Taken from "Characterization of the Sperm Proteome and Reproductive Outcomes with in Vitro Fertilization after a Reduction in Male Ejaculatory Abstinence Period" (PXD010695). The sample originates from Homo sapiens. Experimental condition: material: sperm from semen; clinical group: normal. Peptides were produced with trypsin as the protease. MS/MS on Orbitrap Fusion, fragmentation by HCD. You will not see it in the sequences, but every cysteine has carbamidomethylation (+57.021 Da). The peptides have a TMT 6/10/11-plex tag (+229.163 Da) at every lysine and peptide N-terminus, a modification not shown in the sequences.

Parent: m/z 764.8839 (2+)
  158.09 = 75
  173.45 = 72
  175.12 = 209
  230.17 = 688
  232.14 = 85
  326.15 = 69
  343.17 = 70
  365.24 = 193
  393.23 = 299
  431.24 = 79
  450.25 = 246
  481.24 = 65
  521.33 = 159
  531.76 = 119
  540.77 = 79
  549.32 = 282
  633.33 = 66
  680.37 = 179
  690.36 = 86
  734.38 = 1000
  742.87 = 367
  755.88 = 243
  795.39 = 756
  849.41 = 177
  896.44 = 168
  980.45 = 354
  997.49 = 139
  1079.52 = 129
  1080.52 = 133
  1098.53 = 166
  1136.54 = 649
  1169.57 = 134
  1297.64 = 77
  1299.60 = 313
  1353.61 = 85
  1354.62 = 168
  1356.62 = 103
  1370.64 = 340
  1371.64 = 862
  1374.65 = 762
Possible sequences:
- YGVMDTTTAQGR 99%
Modified residues: only the fixed ones | Monoisotopic mass: 1527.7554 Da | Matched intensity: 66% | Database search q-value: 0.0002 | Species: Homo sapiens | Observed mass: 1527.753 Da | Residues the ladder does not order: none
Annotated peaks:
734.38	y(7)
795.39	b(5)
230.17	whole tag
1136.54	y(11)
980.45	y(9)
393.23	b(1)
549.32	b(3)
450.25	b(2)
755.88	prec-H2O^2
175.12	y(1)
365.24	a(1)
680.37	b(4)
849.41	y(8)
896.44	b(6)
1098.53	b(8)
521.33	a(3)
997.49	b(7)
1169.57	b(9)
1080.52	b(8)-H2O
1079.52	y(10)
232.14	y(2)
431.24	y(4)
1297.64	b(10)
158.09	y(1)-NH3
343.17	y(3)-NH3
633.33	y(6)